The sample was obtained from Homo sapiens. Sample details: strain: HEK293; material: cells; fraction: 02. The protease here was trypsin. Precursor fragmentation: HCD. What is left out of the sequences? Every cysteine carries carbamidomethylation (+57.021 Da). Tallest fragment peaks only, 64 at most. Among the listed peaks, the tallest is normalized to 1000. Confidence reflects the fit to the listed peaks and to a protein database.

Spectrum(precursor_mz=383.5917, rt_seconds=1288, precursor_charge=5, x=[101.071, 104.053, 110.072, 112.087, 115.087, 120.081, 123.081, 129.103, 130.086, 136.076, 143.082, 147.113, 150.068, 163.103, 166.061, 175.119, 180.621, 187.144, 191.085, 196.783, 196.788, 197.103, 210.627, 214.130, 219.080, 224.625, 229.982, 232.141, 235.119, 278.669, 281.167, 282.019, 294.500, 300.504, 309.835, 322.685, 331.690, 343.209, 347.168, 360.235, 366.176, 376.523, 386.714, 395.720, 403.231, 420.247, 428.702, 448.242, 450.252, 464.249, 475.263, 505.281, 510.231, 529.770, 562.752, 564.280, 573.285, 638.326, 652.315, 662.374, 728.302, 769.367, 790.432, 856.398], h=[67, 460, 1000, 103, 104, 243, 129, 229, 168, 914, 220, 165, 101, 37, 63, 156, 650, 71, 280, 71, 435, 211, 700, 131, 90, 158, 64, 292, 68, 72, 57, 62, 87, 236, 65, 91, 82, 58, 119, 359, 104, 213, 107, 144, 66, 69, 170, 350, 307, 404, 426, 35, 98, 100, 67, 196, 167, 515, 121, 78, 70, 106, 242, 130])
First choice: GRPHLTQHMSMYDGRK
Confidence: confident, 99%
Competing matches: none
Molecular formula: C80H128N28O23S2
Calculated mass: 1912.9149 Da
From protein: Zinc finger protein 317 (ZNF317, Q96PQ6)
Position in protein: 205-220
Neutral mass: 1912.922 Da
Explained peaks: 147.113 -> y1, 360.235 -> y3, 180.621 -> y3^2, 475.263 -> y4, 638.326 -> y5, 769.367 -> y6, 856.398 -> y7, 428.702 -> y7^2, 562.752 -> y9^2, 214.130 -> b2, 448.242 -> b4, 224.625 -> b4^2, 281.167 -> b5^2, 662.374 -> b6, 331.690 -> b6^2, 790.432 -> b7, 395.720 -> b7^2, 464.249 -> b8^2, 309.835 -> b8^3, 529.770 -> b9^2, 573.285 -> b10^2, 129.103 -> y1-18, 130.086 -> y1-17, 343.209 -> y3-17, 197.103 -> b2-17, 322.685 -> b6-18^2, 386.714 -> b7-18^2, 564.280 -> b10-18^2, 420.247 -> a4, 191.085 -> int. MS-28, 219.080 -> int. MS, 235.119 -> int. PH, 101.071 -> imm Q, 104.053 -> imm M, 110.072 -> imm H, 112.087 -> imm R-17, 136.076 -> imm Y